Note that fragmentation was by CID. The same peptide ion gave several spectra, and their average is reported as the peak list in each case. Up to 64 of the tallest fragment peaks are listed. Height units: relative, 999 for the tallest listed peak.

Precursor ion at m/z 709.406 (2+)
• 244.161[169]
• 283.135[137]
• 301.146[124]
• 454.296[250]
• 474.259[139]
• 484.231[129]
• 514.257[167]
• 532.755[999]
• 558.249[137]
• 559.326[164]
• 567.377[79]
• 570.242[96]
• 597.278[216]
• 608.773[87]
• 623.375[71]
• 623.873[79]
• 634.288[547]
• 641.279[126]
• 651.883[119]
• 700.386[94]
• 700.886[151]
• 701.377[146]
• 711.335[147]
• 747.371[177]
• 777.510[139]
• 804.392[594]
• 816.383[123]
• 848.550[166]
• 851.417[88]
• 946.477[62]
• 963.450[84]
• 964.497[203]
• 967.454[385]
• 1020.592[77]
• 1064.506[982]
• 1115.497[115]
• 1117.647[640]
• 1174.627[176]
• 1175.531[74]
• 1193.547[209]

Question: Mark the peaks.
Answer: 244.161: y2+ +PK; 454.296: y4+ +PL; 567.377: y5+ +L; 777.510: y7+ +PL; 848.550: y8+ +A; 1020.592: y10+ +GD; 1117.647: y11+ +P; 559.326: y11++; 623.375: y12++ +K; 651.883: y13++ +G; 301.146: b3+ +N(deam)GK; 570.242: b6+ +PGD; 641.279: b7+ +A; 851.417: b9+ +PL; 964.497: b10+ +L; 1174.627: b12+ +PL; 283.135: b3-H2O+; 946.477: b10-H2O+; 700.386: prec-H2O++; 700.886: prec-NH3++; 623.873: y12++ iso1; 701.377: prec-NH3++ iso1

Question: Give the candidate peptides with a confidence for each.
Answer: N(deam)GKPGDAPLLPLPK (prob. 99%)

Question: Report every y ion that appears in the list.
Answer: y2, y4, y5, y7, y8, y10, y11, y12 and y13.

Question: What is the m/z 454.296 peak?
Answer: The peak at m/z 454.296 comes from y4+, that is, the last 4 residues (PLPK), charge 1+.

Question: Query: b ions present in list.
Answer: b3, b6, b7, b9, b10 and b12.